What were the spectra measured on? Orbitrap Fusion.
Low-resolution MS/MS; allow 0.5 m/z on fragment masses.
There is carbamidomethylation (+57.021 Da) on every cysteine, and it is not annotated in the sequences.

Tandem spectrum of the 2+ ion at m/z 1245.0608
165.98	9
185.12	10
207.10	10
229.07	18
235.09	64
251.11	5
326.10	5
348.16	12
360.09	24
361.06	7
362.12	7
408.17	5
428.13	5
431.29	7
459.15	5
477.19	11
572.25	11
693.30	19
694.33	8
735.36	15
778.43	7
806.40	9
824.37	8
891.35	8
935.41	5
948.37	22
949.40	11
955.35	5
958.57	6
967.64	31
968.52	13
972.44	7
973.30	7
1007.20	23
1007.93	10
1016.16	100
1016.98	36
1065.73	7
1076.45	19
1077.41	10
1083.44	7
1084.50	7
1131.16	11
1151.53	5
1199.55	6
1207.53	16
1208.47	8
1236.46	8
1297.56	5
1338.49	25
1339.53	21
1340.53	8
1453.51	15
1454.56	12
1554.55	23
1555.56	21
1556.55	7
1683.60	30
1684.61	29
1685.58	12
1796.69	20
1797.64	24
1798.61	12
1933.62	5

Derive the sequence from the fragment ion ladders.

Precursor neutral mass is 2488.107 Da (m/z 1245.0608, charge state 2+).

Series: y; read from: C-terminus; start: water plus a proton (19.018):
y? 185.12: +166.10 = residues not identified by this step
y? 428.13: +243.01 = a gap consistent with D + K/Q, or E + N, or G + W, or R + S
y? 572.25: +144.12 = a gap consistent with G + S
y? 735.36: +163.11 = Y
y? 891.35: +155.99 = a gap consistent with R, or G + V
y? 948.37: +57.02 = G
y? 1076.45: +128.08 = K/Q
y? 1207.53: +131.08 = M
y? 1338.49: +130.96 = M
y? 1453.51: +115.02 = D
y? 1554.55: +101.04 = T
y? 1683.60: +129.05 = E
y? 1796.69: +113.09 = L/I
y? 1933.62: +136.93 = H
Mass difference, last y ion to MH+: 555.49 = residues not identified by this step

For the b series, read from the N-terminus and start from a proton (1.007):
b2 229.07: +228.06 = a gap consistent with D + L/I, or E + V, or M + P, or N + N
b3 360.09: +131.02 = M
b4 459.15: +99.06 = V
b6 693.30: +234.15 = a gap consistent with A + Y, or F + S, or H + P, or M(+15.99) + S
b7 806.40: +113.10 = L/I
b8 935.41: +129.01 = E
b10 1151.53: +216.12 = a gap consistent with D + T, or E + S

Joining the ladders at b 459.15 and y 1933.62: 97.35 = P

Together the steps give [gap 228.06]MVPHLETDMM(K/Q)G[gap 155.99]Y[gap 144.12][gap 243.01][gap 166.10], with each open stretch written as its mass. L = Leu or Ile.

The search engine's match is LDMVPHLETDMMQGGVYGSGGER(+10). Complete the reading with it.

228.06 = LD (calculated 228.111)
155.99 = GV (calculated 156.090)
144.12 = GS (calculated 144.053)
243.01 = GGE (calculated 243.086)
166.10 = R(+10) (calculated 166.109)
Whole peptide: calculated 2488.106 Da, measured 2488.107.

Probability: 99%
Assigned peaks: 185.12 = y1, 428.13 = y4, 572.25 = y6, 735.36 = y7, 891.35 = y9, 948.37 = y10, 1076.45 = y11, 1207.53 = y12, 1338.49 = y13, 1453.51 = y14, 1554.55 = y15, 1683.60 = y16, 1796.69 = y17, 1933.62 = y18, 967.64 = y18 2+, 1016.16 = y19 2+, 1131.16 = y21 2+, 229.07 = b2, 360.09 = b3, 459.15 = b4, 693.30 = b6, 806.40 = b7, 935.41 = b8, 1151.53 = b10, 958.57 = y18-H2O 2+, 431.29 = a4, 778.43 = a7, 361.06 = b3 iso1, 694.33 = b6 iso1, 949.40 = y10 iso1, 1077.41 = y11 iso1, 1208.47 = y12 iso1, 1339.53 = y13 iso1, 1454.56 = y14 iso1, 1555.56 = y15 iso1, 1684.61 = y16 iso1, 1797.64 = y17 iso1